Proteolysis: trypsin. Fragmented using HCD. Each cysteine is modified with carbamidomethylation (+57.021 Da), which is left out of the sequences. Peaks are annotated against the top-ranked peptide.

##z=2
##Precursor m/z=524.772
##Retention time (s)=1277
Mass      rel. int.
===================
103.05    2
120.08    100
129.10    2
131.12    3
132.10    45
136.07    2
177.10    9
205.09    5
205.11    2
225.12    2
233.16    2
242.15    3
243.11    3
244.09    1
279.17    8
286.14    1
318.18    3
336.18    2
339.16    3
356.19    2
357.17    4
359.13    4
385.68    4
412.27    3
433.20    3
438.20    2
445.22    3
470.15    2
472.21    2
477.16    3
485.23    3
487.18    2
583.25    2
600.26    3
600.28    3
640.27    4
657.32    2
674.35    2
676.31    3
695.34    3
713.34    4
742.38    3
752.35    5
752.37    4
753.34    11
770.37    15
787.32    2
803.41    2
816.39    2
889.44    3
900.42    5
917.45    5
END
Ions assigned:
mz,ion
132.10,y1
279.17,y2
242.15,b2
356.19,b3
485.23,b4
600.26,b5
713.34,b6
770.37,b7
318.18,y3-H2O
225.12,b2-NH3
339.16,b3-NH3
752.35,b7-H2O
753.34,b7-NH3
205.09,internal-GF
243.11,internal-QN
244.09,internal-NE
286.14,internal-DLG
120.08,imm(F)
Possible identities:
* LQNEDLGFL [0.99]
Calculated monoisotopic mass: 1047.5237 Da
Bond coverage: 7 of 8
Observed mass: 1047.529 Da